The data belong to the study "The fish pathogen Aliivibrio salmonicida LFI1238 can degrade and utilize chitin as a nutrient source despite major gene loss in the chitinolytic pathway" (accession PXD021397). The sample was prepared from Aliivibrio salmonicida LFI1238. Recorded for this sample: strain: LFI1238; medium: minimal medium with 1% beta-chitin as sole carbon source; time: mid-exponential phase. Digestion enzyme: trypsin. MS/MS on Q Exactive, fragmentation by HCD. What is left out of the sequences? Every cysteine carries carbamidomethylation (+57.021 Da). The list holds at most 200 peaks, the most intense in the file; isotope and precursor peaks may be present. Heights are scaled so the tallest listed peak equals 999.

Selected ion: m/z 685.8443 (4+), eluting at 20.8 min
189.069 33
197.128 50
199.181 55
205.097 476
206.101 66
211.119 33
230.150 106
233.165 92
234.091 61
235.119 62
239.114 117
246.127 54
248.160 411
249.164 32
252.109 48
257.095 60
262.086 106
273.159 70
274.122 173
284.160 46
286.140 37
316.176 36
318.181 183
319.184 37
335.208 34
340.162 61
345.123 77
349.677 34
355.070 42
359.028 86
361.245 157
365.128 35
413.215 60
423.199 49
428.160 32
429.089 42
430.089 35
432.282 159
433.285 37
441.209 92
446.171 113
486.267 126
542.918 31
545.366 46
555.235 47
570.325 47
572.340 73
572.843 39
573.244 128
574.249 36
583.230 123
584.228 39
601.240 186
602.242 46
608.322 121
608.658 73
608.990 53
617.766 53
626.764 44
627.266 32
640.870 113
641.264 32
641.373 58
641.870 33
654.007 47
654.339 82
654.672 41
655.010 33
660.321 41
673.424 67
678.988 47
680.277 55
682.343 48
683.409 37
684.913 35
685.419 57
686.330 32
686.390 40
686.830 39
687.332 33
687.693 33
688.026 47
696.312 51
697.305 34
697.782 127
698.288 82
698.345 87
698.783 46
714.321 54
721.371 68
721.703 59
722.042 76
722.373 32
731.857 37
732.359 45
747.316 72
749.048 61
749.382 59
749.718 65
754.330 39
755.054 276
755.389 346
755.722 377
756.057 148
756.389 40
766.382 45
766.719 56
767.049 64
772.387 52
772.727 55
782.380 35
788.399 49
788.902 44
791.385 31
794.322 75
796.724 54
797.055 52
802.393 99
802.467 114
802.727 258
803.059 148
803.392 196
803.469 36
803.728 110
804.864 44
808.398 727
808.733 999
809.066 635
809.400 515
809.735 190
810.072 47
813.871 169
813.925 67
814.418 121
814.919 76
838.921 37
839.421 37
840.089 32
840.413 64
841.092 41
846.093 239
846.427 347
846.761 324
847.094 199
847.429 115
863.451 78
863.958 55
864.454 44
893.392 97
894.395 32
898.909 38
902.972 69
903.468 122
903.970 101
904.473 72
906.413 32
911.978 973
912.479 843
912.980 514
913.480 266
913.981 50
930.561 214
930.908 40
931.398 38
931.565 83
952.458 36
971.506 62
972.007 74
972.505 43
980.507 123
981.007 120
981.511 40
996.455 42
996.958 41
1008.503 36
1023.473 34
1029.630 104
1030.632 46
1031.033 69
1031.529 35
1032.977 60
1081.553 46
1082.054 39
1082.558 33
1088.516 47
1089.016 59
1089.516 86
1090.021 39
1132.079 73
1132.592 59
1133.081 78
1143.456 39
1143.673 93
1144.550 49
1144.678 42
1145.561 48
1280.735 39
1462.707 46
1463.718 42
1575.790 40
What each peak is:
y2	248.160
y3	361.245
y4	432.282
y5	545.366
y6	673.424
y7	802.467
y8	930.561
y9	1029.630
y10	1143.673
y10²⁺	572.340
y11	1280.735
y11²⁺	640.870
y14²⁺	813.925
y15²⁺	863.451
y16²⁺	911.978
y16³⁺	608.322
y17²⁺	980.507
y17³⁺	654.007
y18²⁺	1031.033
y18³⁺	687.693
y19²⁺	1081.553
y19³⁺	721.371
y20²⁺	1132.079
y20³⁺	755.054
y21³⁺	808.398
y22³⁺	846.093
b2	205.097
b3	318.181
y2-H2O	230.150
y16-H2O²⁺	902.972
y16-NH3²⁺	903.468
y17-H2O²⁺	971.506
int. PV	197.128
int. TH-CO	211.119
int. CT-CO	234.091
int. HP	235.119
int. TH	239.114
int. IC-CO	246.127
int. HN	252.109
int. CT	262.086
int. IC	274.122
int. TTH	340.162
int. TTTH	441.209
int. VGCE	446.171
int. PVGCEH	680.277
b2 iso1	206.101
y2 iso1	249.164
b3 iso1	319.184
y4 iso1	433.285
y10²⁺ iso1	572.843
y16³⁺ iso1	608.658
y16³⁺ iso2	608.990
y11²⁺ iso1	641.373
y11²⁺ iso2	641.870
y17³⁺ iso1	654.339
y17³⁺ iso2	654.672
y17³⁺ iso3	655.010
y18³⁺ iso1	688.026
y19³⁺ iso1	721.703
y19³⁺ iso2	722.042
y19³⁺ iso3	722.373
y20³⁺ iso1	755.389
y20³⁺ iso2	755.722
y20³⁺ iso3	756.057
y21³⁺ iso1	808.733
y21³⁺ iso2	809.066
y21³⁺ iso3	809.400
y22³⁺ iso1	846.427
y22³⁺ iso2	846.761
y22³⁺ iso3	847.094
y15²⁺ iso1	863.958
y15²⁺ iso2	864.454
y16-NH3²⁺ iso1	903.970
y16-NH3²⁺ iso2	904.473
y16²⁺ iso1	912.479
y16²⁺ iso2	912.980
y16²⁺ iso3	913.480
y8 iso1	931.565
y17-H2O²⁺ iso1	972.007
y17-H2O²⁺ iso2	972.505
y17²⁺ iso1	981.007
y17²⁺ iso2	981.511
y9 iso1	1030.632
y18²⁺ iso1	1031.529
y19²⁺ iso1	1082.054
y19²⁺ iso2	1082.558
y10 iso1	1144.678
Likeliest peptide: GFICTTTHPVGCEHNVKEQIALTK
Probability: 0.99
Theoretical neutral mass: 2739.3473 Da | Precursor mass error: +0.3 ppm | Intensity explained: 67% | Cleavages seen: 19 of 23 | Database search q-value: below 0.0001 | From protein: Enoyl-[acyl-carrier-protein] reductase [NADH] (fabV, B6EHQ2) | Position in protein: 9-32 | Measured neutral mass: 2739.348 Da | Order taken from the database: G1-F2, G11-E13, T23-K24